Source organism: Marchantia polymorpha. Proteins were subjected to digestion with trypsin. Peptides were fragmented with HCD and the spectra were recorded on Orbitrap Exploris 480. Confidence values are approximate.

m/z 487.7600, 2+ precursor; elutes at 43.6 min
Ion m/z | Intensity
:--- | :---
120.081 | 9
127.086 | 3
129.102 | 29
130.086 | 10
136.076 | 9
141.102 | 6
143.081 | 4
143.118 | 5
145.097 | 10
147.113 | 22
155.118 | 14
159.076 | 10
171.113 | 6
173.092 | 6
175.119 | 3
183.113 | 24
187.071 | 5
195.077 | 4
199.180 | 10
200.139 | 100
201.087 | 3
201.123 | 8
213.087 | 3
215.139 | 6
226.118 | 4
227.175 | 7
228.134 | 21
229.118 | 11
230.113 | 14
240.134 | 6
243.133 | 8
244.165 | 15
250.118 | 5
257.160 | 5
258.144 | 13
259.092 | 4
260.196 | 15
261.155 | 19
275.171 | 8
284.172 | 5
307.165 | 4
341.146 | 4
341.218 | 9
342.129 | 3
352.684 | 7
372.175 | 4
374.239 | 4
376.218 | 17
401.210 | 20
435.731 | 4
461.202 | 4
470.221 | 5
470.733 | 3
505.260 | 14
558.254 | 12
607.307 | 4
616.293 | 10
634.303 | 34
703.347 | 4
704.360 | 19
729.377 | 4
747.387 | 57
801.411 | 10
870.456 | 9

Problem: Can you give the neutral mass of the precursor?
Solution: With 1.00728 as the proton mass, (m/z − 1.00728) × 2 = 973.505 Da.

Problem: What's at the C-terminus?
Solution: Lysine (K)

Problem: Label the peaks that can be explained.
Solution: 147.113 [y1+ +K], 275.171 [y2+ +Q], 376.218 [y3+ +T], 505.260 [y4+ +E], 634.303 [y5+ +E], 747.387 [y6+ +L], 228.134 [b2+ +NL], 341.218 [b3+ +L], 129.102 [y1-H2O+], 130.086 [y1-NH3+], 257.160 [y2-H2O+], 258.144 [y2-NH3+], 616.293 [y5-H2O+], 729.377 [y6-H2O+], 200.139 [a2+], 199.180 [internal-LL-CO], 215.139 [internal-LE-CO], 227.175 [internal-LL], 230.113 [internal-TQ], 243.133 [internal-LE], 259.092 [internal-EE], 372.175 [internal-LEE]

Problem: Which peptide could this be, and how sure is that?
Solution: NLLEETQK
Probability: 0.99

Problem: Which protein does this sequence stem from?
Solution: Uncharacterized protein (Mp_1g07380, A0AAF6AMJ4), residues 568 to 575; the same sequence is also encoded elsewhere (other genes: 2).

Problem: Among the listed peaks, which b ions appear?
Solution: b2 and b3.